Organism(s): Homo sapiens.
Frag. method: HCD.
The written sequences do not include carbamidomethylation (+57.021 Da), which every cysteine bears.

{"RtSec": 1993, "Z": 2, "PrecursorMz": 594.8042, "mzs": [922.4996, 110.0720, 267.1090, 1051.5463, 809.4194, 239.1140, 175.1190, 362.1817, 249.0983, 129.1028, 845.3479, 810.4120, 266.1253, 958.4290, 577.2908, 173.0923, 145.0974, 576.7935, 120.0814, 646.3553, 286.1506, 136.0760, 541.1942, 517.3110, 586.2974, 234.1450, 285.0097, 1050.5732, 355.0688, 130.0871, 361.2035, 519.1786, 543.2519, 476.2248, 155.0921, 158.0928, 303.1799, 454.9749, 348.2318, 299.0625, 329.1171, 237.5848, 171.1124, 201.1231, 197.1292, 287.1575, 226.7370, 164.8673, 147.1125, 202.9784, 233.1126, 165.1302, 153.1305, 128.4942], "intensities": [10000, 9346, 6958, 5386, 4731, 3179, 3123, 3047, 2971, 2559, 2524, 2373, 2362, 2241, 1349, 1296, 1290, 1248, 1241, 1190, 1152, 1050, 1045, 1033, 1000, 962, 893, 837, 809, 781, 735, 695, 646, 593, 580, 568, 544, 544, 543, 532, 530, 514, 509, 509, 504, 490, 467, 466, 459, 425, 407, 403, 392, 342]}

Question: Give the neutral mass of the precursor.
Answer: 1187.594 Da = 2 × (m/z − 1.00728).

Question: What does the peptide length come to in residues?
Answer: The peptide is 9 residues long.

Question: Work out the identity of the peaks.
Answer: y1 175.1190; y2 303.1799; y4 517.3110; y5 646.3553; y6 809.4194; y7 922.4996; y8 1051.5463; b2 267.1090; b4 543.2519; y1-NH3 158.0928; y2-NH3 286.1506; b2-H2O 249.0983; b3-H2O 362.1817; a2 239.1140; precursor-NH3(2+) 586.2974; H immonium 110.0720; Y immonium 136.0760

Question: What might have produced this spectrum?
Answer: HQ[Deamidated]LYETIQR
Reliability: confident